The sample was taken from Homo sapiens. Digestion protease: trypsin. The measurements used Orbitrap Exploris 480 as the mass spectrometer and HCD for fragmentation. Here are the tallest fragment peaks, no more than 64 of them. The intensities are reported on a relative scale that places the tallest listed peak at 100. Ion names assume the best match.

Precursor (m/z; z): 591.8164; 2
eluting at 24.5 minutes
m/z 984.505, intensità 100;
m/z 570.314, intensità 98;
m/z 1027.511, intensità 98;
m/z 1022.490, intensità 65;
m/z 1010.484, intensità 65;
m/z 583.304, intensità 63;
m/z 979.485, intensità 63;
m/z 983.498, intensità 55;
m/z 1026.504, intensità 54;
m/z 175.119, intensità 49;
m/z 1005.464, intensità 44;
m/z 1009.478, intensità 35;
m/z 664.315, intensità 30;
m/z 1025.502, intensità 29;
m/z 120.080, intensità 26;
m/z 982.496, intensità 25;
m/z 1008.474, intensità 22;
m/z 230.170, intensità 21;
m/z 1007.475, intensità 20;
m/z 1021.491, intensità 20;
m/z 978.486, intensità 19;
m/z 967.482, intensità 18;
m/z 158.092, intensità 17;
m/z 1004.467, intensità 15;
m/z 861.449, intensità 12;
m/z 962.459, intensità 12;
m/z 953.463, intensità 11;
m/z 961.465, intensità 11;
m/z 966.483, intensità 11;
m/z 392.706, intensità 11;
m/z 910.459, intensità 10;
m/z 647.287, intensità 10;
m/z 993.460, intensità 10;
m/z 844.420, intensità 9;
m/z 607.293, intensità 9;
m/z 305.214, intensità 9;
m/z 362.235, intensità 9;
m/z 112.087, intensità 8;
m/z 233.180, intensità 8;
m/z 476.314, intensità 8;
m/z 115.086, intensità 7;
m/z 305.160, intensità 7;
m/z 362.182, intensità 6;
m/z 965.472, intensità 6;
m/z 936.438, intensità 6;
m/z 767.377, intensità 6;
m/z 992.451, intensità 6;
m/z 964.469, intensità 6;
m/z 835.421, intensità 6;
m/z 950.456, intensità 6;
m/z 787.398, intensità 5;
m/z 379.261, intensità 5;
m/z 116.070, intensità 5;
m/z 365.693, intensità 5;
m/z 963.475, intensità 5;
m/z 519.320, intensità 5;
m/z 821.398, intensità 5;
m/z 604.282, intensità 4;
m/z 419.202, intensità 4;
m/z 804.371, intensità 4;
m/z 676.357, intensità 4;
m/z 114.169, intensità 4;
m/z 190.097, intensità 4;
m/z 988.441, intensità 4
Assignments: y1 at 175.119 | y7 at 607.293 | y8 at 664.315 | y9 at 821.398 | b1 at 362.235 | b2 at 519.320 | b8 at 861.449 | y1-NH3 at 158.092 | y2-NH3 at 305.160 | y3-NH3 at 362.182 | y4-NH3 at 419.202 | y8-NH3 at 647.287 | y9-NH3 at 804.371 | b6-NH3(2+) at 365.693 | b7-NH3 at 787.398 | b8-NH3 at 844.420 | parent-NH3(2+) at 583.304 | imm(R-NH3) at 112.087 | imm(F) at 120.080 | whole tag at 305.214
Proposed sequence: (+304.21)-GR(+0.98)GGGGGGFR (prob. 0.90)
Mods: a TMTpro tag on the N-terminus and citrullination on R2; Formula: C43[13C]7H80N16[15N]2O15; Error: -3.7 ppm; Share of listed intensity explained: 22%; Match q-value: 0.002; Stretches of unproven order: none